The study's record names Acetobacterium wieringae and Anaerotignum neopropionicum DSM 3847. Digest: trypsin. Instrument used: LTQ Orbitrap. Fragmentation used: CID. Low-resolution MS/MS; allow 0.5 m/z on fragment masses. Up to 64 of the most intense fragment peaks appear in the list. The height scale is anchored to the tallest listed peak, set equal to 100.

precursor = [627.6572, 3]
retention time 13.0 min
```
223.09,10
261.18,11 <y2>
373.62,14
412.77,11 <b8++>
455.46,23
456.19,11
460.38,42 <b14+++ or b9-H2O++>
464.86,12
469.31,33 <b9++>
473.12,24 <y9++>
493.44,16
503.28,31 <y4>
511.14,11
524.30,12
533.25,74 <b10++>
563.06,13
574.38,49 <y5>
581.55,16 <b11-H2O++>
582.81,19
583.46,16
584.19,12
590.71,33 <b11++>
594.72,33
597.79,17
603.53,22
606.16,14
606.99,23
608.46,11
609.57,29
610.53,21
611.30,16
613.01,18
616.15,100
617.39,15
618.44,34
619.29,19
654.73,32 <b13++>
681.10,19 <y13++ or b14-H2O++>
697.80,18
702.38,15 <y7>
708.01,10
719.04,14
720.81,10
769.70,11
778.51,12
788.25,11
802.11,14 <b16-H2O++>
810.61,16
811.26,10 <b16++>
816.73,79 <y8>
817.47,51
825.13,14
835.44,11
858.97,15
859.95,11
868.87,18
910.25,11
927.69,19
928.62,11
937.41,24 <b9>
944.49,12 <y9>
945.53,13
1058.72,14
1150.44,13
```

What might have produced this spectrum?
HKIAATDSLQNGAANQNK (0.99)

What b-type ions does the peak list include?
b8, b9, b10, b11, b13 and b16.

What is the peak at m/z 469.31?
The ion b9++ accounts for m/z 469.31: the first 9 residues (HKIAATDSL), charge 2+.

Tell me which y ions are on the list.
y2, y4, y5, y7, y8 and y9.